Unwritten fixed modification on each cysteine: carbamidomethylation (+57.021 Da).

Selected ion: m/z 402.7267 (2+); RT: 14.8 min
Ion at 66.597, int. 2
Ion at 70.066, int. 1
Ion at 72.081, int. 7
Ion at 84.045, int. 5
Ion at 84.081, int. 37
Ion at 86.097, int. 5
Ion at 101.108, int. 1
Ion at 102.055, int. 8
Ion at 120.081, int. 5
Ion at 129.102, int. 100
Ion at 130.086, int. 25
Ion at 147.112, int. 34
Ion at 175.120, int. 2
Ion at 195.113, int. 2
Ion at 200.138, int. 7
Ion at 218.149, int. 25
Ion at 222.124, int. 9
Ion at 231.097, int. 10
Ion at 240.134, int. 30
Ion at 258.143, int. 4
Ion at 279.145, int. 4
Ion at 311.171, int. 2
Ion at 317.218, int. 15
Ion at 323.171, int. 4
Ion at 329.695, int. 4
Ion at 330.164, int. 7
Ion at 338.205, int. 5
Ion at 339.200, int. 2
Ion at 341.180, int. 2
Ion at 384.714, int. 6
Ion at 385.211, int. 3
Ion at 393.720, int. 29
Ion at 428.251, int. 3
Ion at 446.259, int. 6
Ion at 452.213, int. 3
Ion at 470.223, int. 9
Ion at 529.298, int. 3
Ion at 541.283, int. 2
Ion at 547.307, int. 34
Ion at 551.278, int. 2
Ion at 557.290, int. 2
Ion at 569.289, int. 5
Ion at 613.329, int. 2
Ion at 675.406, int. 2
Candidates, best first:
  EKTEVAK (prob. 0.99)
Modified residues: none
Chemical formula: C34H61N9O13
Calculated mass: 803.4389 Da
Precursor error: -0.0 ppm
Share of listed intensity explained: 88%
Cleavages seen: 6 of 6
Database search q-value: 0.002
Fragment annotation: imm. V = 72.081, imm. E-18 = 84.045, imm. K-17 = 84.081, imm. K = 101.108, a1 = 102.055, y1-18 = 129.102, y1-17 = 130.086, y1 = 147.112, y2-18 = 200.138, y2 = 218.149, internal-TE = 231.097, b2-18 = 240.134, b2 = 258.143, y3 = 317.218, y6-17^2+ = 329.695, internal-TEV = 330.164, y6^2+ = 338.205, b3-18 = 341.180, precursor-18^2+ = 393.720, y4-18 = 428.251, y4 = 446.259, b4-18 = 470.223, y5-18 = 529.298, y5 = 547.307, b5-18 = 569.289, y6 = 675.406

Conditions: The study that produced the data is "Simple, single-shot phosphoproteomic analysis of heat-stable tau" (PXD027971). The study covers Macaca mulatta and Rattus norvegicus. Sample details: material: dorsolateral prefrontal cortex; time: 7 years of age; age group: young; extract: heat-stable fraction, total lysate (unenriched). Enzyme: trypsin. The instrument in this experiment was Q Exactive.